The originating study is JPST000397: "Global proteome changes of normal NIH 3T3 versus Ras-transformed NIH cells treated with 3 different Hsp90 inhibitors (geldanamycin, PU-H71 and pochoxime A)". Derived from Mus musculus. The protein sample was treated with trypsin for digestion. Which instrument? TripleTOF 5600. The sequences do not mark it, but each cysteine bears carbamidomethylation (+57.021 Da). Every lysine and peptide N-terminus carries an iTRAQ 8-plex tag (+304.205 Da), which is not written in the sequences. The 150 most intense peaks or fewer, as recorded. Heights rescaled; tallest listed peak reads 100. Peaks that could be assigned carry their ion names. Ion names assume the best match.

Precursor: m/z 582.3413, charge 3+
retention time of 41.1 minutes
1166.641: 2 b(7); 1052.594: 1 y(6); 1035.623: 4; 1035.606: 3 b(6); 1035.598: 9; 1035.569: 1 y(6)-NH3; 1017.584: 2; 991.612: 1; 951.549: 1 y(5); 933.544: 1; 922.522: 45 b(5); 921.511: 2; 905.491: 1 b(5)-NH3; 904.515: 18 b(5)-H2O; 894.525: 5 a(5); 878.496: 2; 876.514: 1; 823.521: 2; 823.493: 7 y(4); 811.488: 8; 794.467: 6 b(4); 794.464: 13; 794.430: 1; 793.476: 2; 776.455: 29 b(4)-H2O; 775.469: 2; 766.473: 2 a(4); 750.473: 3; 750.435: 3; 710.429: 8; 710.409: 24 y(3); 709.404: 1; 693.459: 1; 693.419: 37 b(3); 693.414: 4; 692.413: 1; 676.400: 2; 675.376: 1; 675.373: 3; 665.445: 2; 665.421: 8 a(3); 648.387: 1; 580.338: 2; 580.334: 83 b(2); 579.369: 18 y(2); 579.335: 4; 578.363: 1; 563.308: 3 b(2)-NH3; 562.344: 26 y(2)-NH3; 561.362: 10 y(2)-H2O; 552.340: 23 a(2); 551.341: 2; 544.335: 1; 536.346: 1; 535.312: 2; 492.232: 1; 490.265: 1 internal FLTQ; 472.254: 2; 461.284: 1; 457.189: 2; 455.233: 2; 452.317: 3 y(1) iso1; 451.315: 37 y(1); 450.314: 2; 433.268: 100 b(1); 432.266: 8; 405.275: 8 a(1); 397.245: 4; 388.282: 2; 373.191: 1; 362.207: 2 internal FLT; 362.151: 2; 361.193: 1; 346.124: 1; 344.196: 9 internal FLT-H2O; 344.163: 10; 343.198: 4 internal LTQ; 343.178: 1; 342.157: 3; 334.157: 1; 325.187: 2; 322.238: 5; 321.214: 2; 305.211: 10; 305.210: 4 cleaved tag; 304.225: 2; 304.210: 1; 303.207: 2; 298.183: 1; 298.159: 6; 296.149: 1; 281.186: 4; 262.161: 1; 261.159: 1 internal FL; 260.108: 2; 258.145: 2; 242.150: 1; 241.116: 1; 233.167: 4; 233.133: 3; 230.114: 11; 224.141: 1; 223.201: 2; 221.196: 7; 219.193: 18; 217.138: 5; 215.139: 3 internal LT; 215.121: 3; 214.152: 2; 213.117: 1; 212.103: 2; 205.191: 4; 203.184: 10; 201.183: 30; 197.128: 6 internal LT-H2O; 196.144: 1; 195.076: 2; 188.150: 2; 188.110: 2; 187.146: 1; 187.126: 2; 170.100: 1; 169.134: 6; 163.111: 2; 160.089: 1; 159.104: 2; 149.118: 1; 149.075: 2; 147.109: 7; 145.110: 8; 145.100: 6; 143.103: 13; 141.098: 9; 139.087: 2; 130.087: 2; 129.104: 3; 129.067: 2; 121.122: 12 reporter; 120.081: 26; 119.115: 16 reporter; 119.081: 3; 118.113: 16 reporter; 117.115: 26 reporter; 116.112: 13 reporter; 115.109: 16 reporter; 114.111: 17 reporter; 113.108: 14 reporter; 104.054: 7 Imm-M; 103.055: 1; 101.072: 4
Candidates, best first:
1. QFLTQLMQK (0.99)
Formula: C65[13C]14H133N19[15N]2O20S; Mass error: -8.4 ppm; Intensity explained: 63%; Bonds covered: 8 of 8; Measured neutral mass: 1744.002 Da